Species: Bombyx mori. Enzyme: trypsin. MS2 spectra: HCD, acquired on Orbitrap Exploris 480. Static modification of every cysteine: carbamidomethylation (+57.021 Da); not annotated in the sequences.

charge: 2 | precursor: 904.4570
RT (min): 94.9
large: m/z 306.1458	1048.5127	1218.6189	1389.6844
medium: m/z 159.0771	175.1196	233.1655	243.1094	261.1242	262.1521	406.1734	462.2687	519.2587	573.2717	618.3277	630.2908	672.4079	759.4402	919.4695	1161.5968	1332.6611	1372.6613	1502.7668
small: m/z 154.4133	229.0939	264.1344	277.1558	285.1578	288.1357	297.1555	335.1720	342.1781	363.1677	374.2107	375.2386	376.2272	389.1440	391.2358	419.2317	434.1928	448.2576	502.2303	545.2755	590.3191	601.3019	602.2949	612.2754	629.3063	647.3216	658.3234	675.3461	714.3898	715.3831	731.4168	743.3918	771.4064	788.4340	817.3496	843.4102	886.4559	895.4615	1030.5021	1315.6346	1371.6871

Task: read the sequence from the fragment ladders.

Taking the precursor at m/z 904.4570 with its charge of 2+, we get a neutral mass of 1806.899 Da.

y series read C-terminus first; origin at water plus a proton (19.018):
y1 175.1196: +156.1018 = R
y2 262.1521: +87.0325 = S
y3 375.2386: +113.0865 = L/I
y4 462.2687: +87.0301 = S
y6 672.4079: +210.1392 = a gap that may be L/I + P (this step gives no order)
y7 759.4402: +87.0323 = S
y8 919.4695: +160.0293 = C(+57.02)
y9 1048.5127: +129.0432 = E
y10 1161.5968: +113.0841 = L/I
y11 1218.6189: +57.0221 = G
y12 1332.6611: +114.0422 = N
y13 1389.6844: +57.0233 = G
y14 1502.7668: +113.0824 = L/I
Mass difference, last y ion to MH+: 305.14 = unidentified residues

b ladder from the N-terminus, baseline proton = 1.007:
b2 159.0771: +158.0698 = a gap that may be A + S, or G + T (this step gives no order)
b3 306.1458: +147.0687 = F
b4 419.2317: +113.0859 = L/I
b? 647.3216: +228.0899 = a gap that may be M + P, or N + N (this step gives no order)

From these steps alone: {158.0698}FLGNGLECS{210.1392}SLSR. L is written for L/I.

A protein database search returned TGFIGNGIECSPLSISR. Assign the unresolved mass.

158.0698 Da is TG, whose residues add up to 158.069.
210.1392 Da is PL, whose residues add up to 210.137.
Its calculated mass is 1806.893 Da, and the precursor gives 1806.899.

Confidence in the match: very strong, 99%
Peak annotations:
159.0771 b(2)
175.1196 y(1)
229.0939 int(GNG)
262.1521 y(2)
285.1578 int(IGN)
288.1357 b(3)-H2O
306.1458 b(3)
342.1781 int(IGNG)
375.2386 y(3)
391.2358 a(4)
419.2317 b(4)
462.2687 y(4)
573.2717 b(6)-NH3
601.3019 y(11)-NH3²⁺
629.3063 b(7)-H2O
630.2908 b(7)-NH3
647.3216 b(7)
658.3234 y(12)-NH3²⁺
672.4079 y(6)
759.4402 y(7)
919.4695 y(8)
1030.5021 y(9)-H2O
1048.5127 y(9)
1161.5968 y(10)
1218.6189 y(11)
1315.6346 y(12)-NH3
1332.6611 y(12)
1372.6613 y(13)-NH3
1389.6844 y(13)
1502.7668 y(14)